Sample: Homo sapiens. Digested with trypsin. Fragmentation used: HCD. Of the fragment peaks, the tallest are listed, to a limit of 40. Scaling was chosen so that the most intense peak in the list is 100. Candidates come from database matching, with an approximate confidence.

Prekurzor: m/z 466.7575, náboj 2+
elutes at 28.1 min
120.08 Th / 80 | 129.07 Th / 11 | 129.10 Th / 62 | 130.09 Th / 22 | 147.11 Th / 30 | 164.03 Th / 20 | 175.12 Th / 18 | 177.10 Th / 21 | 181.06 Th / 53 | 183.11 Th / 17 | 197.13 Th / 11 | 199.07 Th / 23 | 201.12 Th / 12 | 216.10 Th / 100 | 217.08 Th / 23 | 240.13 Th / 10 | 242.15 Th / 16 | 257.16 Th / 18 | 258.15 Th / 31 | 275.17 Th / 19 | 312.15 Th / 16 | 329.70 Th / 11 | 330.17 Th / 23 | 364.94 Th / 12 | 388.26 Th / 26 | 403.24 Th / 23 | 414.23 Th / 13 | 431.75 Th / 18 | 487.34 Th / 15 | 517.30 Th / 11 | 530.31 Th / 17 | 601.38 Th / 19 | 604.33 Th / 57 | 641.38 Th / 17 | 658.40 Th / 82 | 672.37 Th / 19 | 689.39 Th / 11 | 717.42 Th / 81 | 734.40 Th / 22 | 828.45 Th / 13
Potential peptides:
* SQLSELQK	99%
Modifications: none; Monoisotopic mass: 931.4975 Da; Precursor error: +3.2 ppm; Protein's organism: Homo sapiens; Observed mass: 931.500 Da; Residues whose order the peaks leave open: S1-Q2
Explained peaks:
y1-H2O+	129.10
y1-NH3+	130.09
y1+	147.11
int LS-H2O	183.11
b2-NH3+	199.07
int LS	201.12
b2+	216.10
int SE	217.08
int QL	242.15
y2-H2O+	257.16
y2-NH3+	258.15
y2+	275.17
b3-NH3+	312.15
int LSE	330.17
y3+	388.26
y7-H2O++	414.23
y4+	517.30
y5+	604.33
y6+	717.42
y7-NH3+	828.45